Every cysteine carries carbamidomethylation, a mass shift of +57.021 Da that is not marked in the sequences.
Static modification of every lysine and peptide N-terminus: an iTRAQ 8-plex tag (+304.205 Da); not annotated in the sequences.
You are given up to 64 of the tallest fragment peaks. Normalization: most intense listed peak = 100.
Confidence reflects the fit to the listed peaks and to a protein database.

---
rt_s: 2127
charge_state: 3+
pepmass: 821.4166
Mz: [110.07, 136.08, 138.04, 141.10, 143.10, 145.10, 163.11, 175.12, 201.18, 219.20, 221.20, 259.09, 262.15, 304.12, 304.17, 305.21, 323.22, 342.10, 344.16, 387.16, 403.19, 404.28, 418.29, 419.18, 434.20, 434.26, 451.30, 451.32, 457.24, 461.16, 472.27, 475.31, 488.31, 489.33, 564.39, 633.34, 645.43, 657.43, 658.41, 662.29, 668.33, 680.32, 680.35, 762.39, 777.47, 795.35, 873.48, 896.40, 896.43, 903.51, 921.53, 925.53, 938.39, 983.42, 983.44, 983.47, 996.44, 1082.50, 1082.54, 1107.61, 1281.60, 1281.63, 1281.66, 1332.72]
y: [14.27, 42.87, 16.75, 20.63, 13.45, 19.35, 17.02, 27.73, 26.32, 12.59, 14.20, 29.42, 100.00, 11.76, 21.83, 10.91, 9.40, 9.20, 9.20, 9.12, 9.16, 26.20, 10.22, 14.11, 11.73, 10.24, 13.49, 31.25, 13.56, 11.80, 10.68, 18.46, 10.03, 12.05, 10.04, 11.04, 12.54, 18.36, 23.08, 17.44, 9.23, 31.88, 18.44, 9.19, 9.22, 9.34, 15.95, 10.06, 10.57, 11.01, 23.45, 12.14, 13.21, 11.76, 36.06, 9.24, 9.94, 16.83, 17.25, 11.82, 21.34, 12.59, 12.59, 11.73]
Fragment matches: 136.08 Imm-Y; 175.12 y1; 262.15 y2; 304.17 int. FVG; 434.20 y4; 475.31 b2; 645.43 b4; 996.44 y9
Rank 1: GILGYTDEDVVSNDFVGDSR
Assignment confidence: very likely, 90%
Alternative assignments: -
Elemental formula: C99[13C]7H164N27[15N]O39
Monoisotopic mass: 2461.1916 Da
Cleavages seen: 6 of 19
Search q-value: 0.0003
Order not shown by the fragments: G1-I2, L3-G4, Y5-V11, S12-V16, G17-D18

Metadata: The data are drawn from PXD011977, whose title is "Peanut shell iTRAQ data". The sample analysed here came from Arachis hypogaea. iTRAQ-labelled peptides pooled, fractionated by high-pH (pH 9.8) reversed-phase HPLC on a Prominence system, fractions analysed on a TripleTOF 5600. Digestion was done with trypsin. Instrument | TripleTOF 5600.